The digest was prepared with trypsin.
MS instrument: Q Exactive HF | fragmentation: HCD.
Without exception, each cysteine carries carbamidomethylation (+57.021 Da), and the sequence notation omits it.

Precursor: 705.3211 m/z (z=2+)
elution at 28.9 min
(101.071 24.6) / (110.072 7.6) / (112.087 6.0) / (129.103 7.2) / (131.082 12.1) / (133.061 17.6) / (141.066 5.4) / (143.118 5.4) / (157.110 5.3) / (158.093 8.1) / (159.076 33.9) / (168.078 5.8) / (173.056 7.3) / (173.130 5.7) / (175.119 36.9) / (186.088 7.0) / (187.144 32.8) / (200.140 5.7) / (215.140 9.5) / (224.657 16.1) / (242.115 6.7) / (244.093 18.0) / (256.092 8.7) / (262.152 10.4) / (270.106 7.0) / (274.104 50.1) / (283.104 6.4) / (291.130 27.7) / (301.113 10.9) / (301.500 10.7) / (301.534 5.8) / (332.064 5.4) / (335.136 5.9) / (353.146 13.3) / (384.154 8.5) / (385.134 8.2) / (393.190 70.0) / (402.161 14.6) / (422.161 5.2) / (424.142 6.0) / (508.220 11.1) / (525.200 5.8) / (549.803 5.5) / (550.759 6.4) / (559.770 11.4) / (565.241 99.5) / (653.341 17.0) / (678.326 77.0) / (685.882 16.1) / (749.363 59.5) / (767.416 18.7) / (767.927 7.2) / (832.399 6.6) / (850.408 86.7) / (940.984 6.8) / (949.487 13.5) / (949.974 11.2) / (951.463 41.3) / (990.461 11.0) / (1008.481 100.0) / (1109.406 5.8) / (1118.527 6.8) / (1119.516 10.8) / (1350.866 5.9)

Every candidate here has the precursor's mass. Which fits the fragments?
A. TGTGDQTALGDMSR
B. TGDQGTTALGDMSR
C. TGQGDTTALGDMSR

The peptide is TGDQGTTALGDMSR (B). For the b and y ions, the match counts are 9 for A, 13 for B and 10 for C.

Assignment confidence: very strong
Annotation: 101.07 is imm(Q), 112.09 is imm(R-NH3), 131.08 is a2, 141.07 is b2-H2O, 157.11 is y1-H2O, 158.09 is y1-NH3, 159.08 is b2, 173.06 is internal GD, 175.12 is y1, 186.09 is internal QG, 244.09 is internal DQ, 256.09 is b3-H2O, 262.15 is y2, 274.10 is b3, 301.11 is internal GDQ, 384.15 is b4-H2O, 385.13 is b4-NH3, 393.19 is y3, 402.16 is b4, 508.22 is y4, 559.77 is y11-H2O^2, 565.24 is y5, 678.33 is y6, 749.36 is y7, 832.40 is y8-H2O, 850.41 is y8, 951.46 is y9, 990.46 is y10-H2O, 1008.48 is y10, 1118.53 is y11-H2O, 1119.52 is y11-NH3